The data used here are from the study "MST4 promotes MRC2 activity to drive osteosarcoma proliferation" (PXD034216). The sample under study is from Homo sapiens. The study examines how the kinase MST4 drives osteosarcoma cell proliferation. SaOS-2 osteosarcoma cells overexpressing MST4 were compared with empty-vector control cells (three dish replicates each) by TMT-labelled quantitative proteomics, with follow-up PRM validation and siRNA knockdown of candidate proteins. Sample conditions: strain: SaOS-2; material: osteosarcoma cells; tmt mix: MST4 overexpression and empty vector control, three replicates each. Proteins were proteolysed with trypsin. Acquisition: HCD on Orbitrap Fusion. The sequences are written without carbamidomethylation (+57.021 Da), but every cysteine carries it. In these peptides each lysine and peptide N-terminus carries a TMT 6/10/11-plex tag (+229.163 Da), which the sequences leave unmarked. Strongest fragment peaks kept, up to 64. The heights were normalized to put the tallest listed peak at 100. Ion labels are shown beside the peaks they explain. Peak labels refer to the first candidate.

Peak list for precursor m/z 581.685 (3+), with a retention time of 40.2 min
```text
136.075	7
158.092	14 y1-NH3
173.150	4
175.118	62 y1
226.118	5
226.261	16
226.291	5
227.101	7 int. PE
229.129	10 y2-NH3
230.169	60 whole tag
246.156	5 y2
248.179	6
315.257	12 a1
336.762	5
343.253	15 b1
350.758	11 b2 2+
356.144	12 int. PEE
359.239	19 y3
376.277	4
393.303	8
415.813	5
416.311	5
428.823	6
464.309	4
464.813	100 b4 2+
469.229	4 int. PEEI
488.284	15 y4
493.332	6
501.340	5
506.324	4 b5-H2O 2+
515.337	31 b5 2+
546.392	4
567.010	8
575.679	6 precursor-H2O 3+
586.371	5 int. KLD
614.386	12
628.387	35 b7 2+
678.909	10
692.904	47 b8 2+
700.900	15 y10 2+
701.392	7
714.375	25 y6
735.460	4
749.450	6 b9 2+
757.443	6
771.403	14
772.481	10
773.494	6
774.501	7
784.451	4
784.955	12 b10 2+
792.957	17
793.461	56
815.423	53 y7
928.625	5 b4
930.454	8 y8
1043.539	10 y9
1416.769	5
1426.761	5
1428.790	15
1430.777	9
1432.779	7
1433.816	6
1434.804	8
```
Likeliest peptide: IKLDTPEEIAR
Conf.: secure
Modifications: only the fixed ones
Theoretical neutral mass: 1742.0344 Da
Observed mass: 1742.033 Da
Order taken from the database: P6-E7